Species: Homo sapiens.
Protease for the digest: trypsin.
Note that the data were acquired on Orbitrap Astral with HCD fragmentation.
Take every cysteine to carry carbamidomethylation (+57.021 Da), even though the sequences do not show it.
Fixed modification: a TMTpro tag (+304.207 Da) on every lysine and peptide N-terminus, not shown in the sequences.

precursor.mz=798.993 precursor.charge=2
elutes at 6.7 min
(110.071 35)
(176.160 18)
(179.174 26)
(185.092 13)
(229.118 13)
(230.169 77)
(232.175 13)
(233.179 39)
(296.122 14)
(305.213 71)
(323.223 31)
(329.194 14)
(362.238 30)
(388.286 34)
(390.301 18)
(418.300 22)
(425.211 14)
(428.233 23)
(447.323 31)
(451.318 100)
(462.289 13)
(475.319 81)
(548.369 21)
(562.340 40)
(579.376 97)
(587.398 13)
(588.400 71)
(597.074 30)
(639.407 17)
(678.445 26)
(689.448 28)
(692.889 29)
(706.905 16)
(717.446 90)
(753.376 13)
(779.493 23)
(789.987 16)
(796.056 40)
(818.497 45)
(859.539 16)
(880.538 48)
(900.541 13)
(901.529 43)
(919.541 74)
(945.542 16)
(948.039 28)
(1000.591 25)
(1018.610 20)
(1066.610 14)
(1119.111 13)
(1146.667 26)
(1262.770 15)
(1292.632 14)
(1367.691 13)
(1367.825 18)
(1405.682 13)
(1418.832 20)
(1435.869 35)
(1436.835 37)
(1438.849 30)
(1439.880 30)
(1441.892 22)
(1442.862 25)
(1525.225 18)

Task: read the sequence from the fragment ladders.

For precursor m/z 798.993 and charge 2+: neutral mass 1595.971 Da.

y ions, from the C-terminus, starting at water plus a proton (19.018):
y1 451.318: +432.300 = K(+304.21)
y2 579.376: +128.058 = Q
y3 678.445: +99.069 = V
y4 779.493: +101.048 = T
y5 880.538: +101.045 = T
Difference between MH+ and the last y ion: 716.44 = a stretch that the mass alone does not identify

The b series is read from the N-terminus and starts from a proton (1.007):
b1 362.238: +361.231 = G with the terminal +304.21
b2 475.319: +113.081 = L/I
b3 588.400: +113.081 = L/I
b4 717.446: +129.046 = E
b5 818.497: +101.051 = T
b6 919.541: +101.044 = T
b7 1018.610: +99.069 = V
b8 1146.667: +128.057 = Q
From: last b ion; to: whole peptide (MH+ - H2O); difference: 432.30 = K(+304.21)

For the matched peptide, GLLETTVQK, the calculated mass is 1595.974 Da. These steps cannot tell L from I.

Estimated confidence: very high, 99%
Annotated peaks:
451.32: y1
579.38: y2
717.45: b4
475.32: b2
919.54: b6
305.21: whole tag
588.40: b3
880.54: y5
818.50: b5
901.53: b6-H2O
447.32: a2
362.24: b1
689.45: a4
1146.67: b8
678.45: y3
1000.59: b7-H2O
779.49: y4
1018.61: b7
789.99: precursor-H2O++